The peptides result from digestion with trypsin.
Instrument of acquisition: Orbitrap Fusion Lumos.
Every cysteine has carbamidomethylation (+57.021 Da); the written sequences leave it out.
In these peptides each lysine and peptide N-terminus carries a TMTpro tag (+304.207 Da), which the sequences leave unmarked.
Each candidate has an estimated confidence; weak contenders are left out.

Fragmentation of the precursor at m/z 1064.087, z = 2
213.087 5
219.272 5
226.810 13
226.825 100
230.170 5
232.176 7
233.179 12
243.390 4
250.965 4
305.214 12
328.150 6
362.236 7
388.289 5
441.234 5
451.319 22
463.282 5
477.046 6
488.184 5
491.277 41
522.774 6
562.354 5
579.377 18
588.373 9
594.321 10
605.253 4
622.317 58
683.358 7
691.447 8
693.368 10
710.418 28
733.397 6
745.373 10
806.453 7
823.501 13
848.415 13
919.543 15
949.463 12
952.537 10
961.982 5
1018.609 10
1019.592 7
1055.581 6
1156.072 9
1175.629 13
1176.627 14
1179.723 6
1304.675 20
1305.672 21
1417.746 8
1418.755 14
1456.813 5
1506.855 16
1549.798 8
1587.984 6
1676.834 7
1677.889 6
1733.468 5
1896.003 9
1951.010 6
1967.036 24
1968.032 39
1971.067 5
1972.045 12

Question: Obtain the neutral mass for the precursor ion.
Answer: Mass (neutral) 2126.159 Da, computed as (m/z − 1.00728) × 2.

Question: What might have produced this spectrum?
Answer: GEMPETLLEIMQK, confident

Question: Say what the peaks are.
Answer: 305.214 -> tag ion | 328.150 -> int. PET | 362.236 -> b1 | 441.234 -> int. PETL | 451.319 -> y1 | 463.282 -> a2 | 491.277 -> b2 | 562.354 -> y2-NH3 | 579.377 -> y2 | 594.321 -> a3 | 622.317 -> b3 | 683.358 -> int. PETLLE | 710.418 -> y3 | 823.501 -> y4 | 848.415 -> b5 | 949.463 -> b6 | 952.537 -> y5 | 1055.581 -> prec-NH3(2+) | 1175.629 -> b8 | 1176.627 -> b8 iso1 | 1304.675 -> b9 | 1305.672 -> b9 iso1 | 1417.746 -> b10 | 1418.755 -> b10 iso1 | 1676.834 -> b12

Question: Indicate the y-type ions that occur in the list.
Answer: y1, y2, y3, y4 and y5.

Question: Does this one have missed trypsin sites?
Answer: Count: 0.

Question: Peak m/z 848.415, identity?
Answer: m/z 848.415 represents b5, namely the first 5 residues (GEMPE), charge 1+.